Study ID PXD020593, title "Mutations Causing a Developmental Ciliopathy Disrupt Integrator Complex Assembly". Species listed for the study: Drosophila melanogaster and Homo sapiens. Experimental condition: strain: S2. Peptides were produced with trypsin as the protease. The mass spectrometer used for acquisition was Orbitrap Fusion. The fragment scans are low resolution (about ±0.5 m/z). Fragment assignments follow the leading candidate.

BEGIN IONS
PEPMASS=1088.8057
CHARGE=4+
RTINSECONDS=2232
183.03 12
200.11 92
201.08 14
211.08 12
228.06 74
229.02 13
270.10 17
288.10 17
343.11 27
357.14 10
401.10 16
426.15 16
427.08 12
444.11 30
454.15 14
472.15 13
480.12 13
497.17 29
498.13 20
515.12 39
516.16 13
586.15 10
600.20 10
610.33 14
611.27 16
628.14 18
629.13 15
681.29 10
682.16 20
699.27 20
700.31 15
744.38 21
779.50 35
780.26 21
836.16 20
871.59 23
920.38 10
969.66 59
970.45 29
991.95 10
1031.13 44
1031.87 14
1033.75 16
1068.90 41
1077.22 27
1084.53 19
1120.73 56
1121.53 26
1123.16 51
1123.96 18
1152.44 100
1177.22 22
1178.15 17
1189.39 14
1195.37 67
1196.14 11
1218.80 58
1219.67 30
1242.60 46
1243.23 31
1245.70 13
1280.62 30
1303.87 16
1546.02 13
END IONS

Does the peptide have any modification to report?
No, nothing to report.

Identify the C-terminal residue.
Arginine, i.e. R.

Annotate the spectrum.
200.11 a2, 211.08 b2-NH3, 228.06 b2, 343.11 b3, 426.15 b4-H2O or y3-H2O, 444.11 b4, 497.17 b5-H2O, 515.12 b5, 516.16 b5 M+1, 610.33 b6-H2O, 611.27 b6-NH3, 628.14 b6, 681.29 b7-H2O, 699.27 b7, 779.50 y14^2, 836.16 y15^2, 871.59 y16^2, 969.66 y18^2, 1031.13 y28^3, 1033.75 y19^2, 1068.90 y29^3, 1077.22 y20^2, 1084.53 precursor-H2O^4, 1120.73 y21^2, 1123.16 y30^3, 1177.22 y22^2, 1218.80 y33^3, 1242.60 y34^3, 1245.70 y23^2, 1303.87 y36^3, 1546.02 y28^2

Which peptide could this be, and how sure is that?
1. NLDTALAAESYLTQELEHLSSQPVAIASGGNVQELEELRR (near certain, 98%)

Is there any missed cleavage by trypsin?
1 missed: after R39.

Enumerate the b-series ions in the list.
b2, b3, b4, b5, b6 and b7.